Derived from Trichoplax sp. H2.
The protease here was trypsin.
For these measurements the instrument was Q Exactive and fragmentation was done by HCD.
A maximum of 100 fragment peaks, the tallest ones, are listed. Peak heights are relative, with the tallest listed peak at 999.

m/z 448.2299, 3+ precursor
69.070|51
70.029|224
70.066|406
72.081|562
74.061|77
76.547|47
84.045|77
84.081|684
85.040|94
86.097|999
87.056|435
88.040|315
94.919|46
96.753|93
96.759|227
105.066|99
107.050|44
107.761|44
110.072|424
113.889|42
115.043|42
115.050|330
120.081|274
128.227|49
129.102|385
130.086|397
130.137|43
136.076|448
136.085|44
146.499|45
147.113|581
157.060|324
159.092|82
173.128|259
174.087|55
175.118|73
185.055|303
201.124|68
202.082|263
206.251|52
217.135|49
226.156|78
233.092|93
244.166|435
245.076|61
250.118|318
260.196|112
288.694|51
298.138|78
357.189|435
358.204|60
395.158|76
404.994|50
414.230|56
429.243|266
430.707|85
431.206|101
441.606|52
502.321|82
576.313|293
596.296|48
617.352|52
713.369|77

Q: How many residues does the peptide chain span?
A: Number of residues: 12.

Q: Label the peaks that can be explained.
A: {"147.113": "y(1)", "74.061": "y(1)^2+", "244.166": "y(2)", "358.204": "y(3)", "429.243": "y(4)", "576.313": "y(5)", "713.369": "y(6)", "357.189": "y(6)^2+", "202.082": "b(2)", "129.102": "y(1)-H2O", "130.086": "y(1)-NH3", "226.156": "y(2)-H2O", "185.055": "b(2)-NH3", "174.087": "a(2)", "173.128": "int. TV-CO", "201.124": "int. TV", "70.066": "imm P", "72.081": "imm V", "84.081": "imm K-NH3", "86.097": "imm L/I", "87.056": "imm N", "88.040": "imm D", "110.072": "imm H", "120.081": "imm F"}

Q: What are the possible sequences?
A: {"SNDTVIHFANPK": "very strong"}